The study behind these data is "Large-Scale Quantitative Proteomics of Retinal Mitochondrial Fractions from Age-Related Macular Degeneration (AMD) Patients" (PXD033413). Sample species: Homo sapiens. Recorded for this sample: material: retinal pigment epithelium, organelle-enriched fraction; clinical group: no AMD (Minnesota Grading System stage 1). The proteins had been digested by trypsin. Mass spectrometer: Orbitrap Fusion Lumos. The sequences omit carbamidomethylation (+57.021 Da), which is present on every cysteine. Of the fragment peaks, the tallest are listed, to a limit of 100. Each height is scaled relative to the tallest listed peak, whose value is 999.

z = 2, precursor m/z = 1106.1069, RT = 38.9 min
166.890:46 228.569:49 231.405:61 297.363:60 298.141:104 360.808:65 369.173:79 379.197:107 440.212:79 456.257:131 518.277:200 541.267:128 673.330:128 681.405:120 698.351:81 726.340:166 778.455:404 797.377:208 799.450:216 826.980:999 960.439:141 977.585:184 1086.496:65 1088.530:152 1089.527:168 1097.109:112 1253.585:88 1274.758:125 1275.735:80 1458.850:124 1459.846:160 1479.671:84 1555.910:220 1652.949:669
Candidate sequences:
* ESVAATPPPSPSLPAKPKPPSR [0.90]
Elemental formula: C99H163N27O30; Calculated monoisotopic mass: 2210.2059 Da; Error: -3.0 ppm; Matched intensity: 63%; Protein match: Low-density lipoprotein receptor-related protein 2 (LRP2, P98164)
Ion assignments:
b_3-H2O: 298.14
internal-PPPS: 379.20
b_5-H2O: 440.21
y_4: 456.26
b_6-H2O: 541.27
y_6: 681.41
y_15^2: 778.46
y_16^2: 826.98
y_9: 977.59
parent-H2O^2: 1097.11
y_12: 1274.76
y_14: 1458.85
y_14 M+1: 1459.85
y_15: 1555.91
y_16: 1652.95